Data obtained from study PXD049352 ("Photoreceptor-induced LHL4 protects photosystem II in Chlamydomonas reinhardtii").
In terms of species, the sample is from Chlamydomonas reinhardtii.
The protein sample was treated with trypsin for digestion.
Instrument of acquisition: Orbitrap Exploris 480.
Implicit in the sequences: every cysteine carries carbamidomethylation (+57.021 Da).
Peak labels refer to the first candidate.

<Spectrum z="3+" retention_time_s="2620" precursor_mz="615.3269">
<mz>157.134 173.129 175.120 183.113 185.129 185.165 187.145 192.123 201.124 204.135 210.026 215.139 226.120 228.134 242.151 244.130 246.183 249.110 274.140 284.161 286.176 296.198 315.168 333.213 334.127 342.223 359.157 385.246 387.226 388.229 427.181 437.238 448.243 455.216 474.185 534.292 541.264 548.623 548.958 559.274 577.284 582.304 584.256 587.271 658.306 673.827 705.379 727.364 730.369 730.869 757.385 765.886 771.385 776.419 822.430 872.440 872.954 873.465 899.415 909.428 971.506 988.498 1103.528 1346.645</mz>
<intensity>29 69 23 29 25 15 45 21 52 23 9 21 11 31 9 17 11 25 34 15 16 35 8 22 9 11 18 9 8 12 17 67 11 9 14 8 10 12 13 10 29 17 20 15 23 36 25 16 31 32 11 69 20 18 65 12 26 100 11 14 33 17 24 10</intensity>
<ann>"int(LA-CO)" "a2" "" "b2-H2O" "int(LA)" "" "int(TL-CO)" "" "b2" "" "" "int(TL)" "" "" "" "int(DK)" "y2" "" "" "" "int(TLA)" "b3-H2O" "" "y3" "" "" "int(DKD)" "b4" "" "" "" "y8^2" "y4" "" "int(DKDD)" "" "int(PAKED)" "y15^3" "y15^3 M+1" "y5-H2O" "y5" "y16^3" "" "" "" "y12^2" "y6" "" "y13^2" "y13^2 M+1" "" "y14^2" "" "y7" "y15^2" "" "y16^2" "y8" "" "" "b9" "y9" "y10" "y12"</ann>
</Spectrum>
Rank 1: VTLALDKDDPAKEDSVK
ID confidence: 0.99
Explained intensity: 71%
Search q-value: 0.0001
Protein match: Uncharacterized protein (CHLRE_05g243800v5, A8I5A0)
Location: 91-107
Taxon: Chlamydomonas reinhardtii
Precursor neutral mass: 1842.959 Da